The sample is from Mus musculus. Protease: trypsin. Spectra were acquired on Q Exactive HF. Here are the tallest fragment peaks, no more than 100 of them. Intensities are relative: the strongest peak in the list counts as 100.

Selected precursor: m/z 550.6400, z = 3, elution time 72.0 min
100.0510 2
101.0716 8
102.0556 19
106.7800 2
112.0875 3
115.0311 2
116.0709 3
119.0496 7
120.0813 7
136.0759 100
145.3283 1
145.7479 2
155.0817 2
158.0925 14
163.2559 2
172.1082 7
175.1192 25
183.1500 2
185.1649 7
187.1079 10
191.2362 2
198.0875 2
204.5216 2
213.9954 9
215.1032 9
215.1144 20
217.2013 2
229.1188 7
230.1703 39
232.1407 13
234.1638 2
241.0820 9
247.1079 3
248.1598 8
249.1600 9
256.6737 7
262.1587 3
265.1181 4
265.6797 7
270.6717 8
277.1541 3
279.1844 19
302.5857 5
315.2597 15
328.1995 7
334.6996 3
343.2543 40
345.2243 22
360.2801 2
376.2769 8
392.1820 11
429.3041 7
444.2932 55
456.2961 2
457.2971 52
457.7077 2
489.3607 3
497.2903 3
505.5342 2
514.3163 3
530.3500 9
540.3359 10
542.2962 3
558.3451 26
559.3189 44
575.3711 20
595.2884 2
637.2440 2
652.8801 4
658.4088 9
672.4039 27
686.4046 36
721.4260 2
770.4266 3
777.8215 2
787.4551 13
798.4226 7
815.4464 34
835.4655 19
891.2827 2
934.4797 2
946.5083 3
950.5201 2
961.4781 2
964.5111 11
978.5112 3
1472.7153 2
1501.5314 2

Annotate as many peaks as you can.
101.07 → immonium Q
102.06 → immonium E
112.09 → immonium R-NH3
136.08 → immonium Y
158.09 → y1-NH3
175.12 → y1
187.11 → int(DV-CO)
215.10 → int(DV)
215.11 → y2-NH3
229.12 → int(LD)
230.17 → cleaved tag
232.14 → y2
249.16 → int(YL-CO)
277.15 → int(YL)
315.26 → a1
328.20 → y3-NH3
343.25 → b1
345.22 → y3
392.18 → int(YLD)
429.30 → a2
444.29 → y4
457.30 → b2
530.35 → a3
540.34 → b3-H2O
542.30 → y5-NH3
558.35 → b3
559.32 → y5
658.41 → a4
672.40 → y6
686.40 → b4
787.46 → a5
798.42 → b5-NH3
815.45 → b5
835.47 → y7
946.51 → y8-H2O
950.52 → a6
961.48 → b6-NH3
964.51 → y8
978.51 → b6

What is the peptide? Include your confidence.
[TMT6plex]-INTQEYLDVLGR [0.99]

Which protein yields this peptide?
Voltage-dependent calcium channel subunit alpha-2/delta-2 (Cacna2d2, Q6PHS9), residues 463 to 474; it is shared, with other genes numbering 1.